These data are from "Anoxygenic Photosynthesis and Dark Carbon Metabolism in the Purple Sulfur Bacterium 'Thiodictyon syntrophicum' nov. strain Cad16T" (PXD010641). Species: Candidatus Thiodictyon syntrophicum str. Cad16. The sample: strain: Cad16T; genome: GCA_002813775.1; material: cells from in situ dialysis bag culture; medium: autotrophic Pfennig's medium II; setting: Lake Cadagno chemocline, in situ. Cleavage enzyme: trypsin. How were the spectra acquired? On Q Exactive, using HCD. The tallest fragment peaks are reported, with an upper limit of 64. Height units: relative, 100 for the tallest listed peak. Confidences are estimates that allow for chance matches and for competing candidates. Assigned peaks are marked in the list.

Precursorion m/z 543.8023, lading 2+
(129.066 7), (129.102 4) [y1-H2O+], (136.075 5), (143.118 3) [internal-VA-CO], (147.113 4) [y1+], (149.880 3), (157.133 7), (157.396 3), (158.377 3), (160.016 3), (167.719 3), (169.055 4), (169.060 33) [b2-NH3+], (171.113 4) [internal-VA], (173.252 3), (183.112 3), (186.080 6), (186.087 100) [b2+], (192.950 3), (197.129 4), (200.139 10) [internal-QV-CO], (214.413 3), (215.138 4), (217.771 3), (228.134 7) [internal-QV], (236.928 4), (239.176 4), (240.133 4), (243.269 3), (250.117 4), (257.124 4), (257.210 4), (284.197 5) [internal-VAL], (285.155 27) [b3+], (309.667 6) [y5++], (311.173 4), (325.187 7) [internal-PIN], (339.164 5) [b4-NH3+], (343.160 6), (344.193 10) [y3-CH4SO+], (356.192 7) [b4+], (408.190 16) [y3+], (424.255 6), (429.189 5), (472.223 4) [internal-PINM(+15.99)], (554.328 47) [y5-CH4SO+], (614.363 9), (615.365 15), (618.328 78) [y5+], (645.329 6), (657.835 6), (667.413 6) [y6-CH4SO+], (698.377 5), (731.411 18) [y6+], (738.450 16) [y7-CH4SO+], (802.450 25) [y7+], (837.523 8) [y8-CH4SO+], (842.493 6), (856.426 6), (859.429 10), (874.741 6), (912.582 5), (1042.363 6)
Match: GQVALPINM(+15.99)K (confidence 99%)
Mods: oxidation on M9; Theoretical neutral mass: 1085.5903 Da; Matched intensity: 70%; Protein: Dihydroorotate dehydrogenase (THSYN_04345, A0A2K8U3V3); Position in protein: 163-172; Order not shown by the fragments: G1-Q2, P6-I7, N8-M9